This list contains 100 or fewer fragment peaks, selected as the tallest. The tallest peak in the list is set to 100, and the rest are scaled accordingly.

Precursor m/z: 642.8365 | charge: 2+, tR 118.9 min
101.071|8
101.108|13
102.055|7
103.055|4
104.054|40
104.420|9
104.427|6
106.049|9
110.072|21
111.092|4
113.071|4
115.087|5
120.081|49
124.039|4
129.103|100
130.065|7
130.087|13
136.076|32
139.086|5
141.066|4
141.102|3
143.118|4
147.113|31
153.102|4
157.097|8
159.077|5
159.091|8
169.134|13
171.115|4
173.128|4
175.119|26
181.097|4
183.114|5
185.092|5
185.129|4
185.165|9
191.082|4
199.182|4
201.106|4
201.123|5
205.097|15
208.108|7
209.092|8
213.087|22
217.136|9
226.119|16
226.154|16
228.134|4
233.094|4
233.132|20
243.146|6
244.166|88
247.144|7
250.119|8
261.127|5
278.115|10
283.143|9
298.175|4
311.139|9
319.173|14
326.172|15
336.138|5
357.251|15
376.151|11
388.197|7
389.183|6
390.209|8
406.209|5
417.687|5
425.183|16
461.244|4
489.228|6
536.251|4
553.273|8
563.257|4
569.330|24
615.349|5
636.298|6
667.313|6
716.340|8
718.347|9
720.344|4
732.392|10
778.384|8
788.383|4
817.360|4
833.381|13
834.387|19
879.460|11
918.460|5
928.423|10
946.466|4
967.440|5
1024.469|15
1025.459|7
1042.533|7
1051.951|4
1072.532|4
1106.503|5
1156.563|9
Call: KNYFYPDLPK
Probability: 0.99
Modifications: none | Theoretical neutral mass: 1283.6550 Da | From protein: Aspartyl/glutamyl-tRNA(Asn/Gln) amidotransferase subunit B (gatB, Q7WEV0) | Organism: Bordetella bronchiseptica | Order not fixed by the main ion series: P6-D7
Identified fragments:
  129.10 y1-18
  244.17 y2
  120.08 Imm-F
  136.08 Imm-Y
  147.11 y1
  569.33 y5
  226.15 y2-18
  425.18 internal NYF
  226.12 b2-17
  326.17 internal PDL
  357.25 y3
  1024.47 b8-17
  130.09 y1-17
  101.11 a1
  376.15 internal YPD
  879.46 y7
  732.39 y6
  928.42 b7
  1156.56 y9
  553.27 b4
  716.34 b5
  388.20 b3-18
  1042.53 y8
  389.18 b3-17
  243.15 b2
  406.21 b3
  536.25 b4-17

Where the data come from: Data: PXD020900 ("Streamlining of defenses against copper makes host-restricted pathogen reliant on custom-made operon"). Species: Bordetella bronchiseptica. The enzyme used for digestion was trypsin. Instrument | Q Exactive.